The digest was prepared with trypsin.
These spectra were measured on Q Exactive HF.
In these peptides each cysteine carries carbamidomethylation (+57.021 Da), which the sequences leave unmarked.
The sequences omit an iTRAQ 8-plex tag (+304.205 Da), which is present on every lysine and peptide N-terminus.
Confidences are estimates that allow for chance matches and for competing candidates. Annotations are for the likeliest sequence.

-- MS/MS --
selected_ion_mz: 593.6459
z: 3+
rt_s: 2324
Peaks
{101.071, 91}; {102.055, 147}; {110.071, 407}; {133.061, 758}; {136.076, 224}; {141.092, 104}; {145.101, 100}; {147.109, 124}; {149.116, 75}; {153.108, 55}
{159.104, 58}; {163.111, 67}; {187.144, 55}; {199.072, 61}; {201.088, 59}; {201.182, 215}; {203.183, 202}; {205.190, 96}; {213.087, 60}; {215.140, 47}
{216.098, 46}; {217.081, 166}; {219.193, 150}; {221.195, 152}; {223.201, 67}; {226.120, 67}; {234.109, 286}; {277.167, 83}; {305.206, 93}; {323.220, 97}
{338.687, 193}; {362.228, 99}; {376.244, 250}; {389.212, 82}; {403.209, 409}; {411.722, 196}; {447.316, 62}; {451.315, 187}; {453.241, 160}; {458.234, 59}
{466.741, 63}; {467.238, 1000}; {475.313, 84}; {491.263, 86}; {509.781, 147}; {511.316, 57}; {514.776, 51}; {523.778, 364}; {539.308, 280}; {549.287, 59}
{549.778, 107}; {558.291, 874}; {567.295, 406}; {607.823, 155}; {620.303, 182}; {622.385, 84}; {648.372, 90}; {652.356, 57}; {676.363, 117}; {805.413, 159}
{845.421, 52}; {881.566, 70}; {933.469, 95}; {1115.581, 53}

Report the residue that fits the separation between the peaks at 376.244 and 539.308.
The gap amounts to 163.064; the matching residue is tyrosine (Y) at residue mass 163.063.

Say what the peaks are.
b5++: 467.24
b7-H2O++: 558.29
y1: 133.06
b4++: 403.21
immonium H: 110.07
b7++: 567.30
b6++: 523.78
y2: 234.11
b2: 539.31
b1: 376.24
immonium Y: 136.08
b3++: 338.69
y2-NH3: 217.08
b4: 805.41
b8-H2O++: 607.82
immonium E: 102.06
b3: 676.36
b5: 933.47
immonium Q: 101.07
a3: 648.37
b5-H2O++: 458.23
b9++: 652.36
a2: 511.32
internal IT-CO: 187.14
b7-H2O: 1115.58
b6-H2O++: 514.78
internal IT: 215.14
y2-H2O: 216.10

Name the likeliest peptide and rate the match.
AYHEQLSVAEITN, confident, 99%

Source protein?
Tubulin alpha chain-like 3 (LRRC74B, A0A8C2RP17), residues 621 to 633 (not unique: other genes encoding it, 16).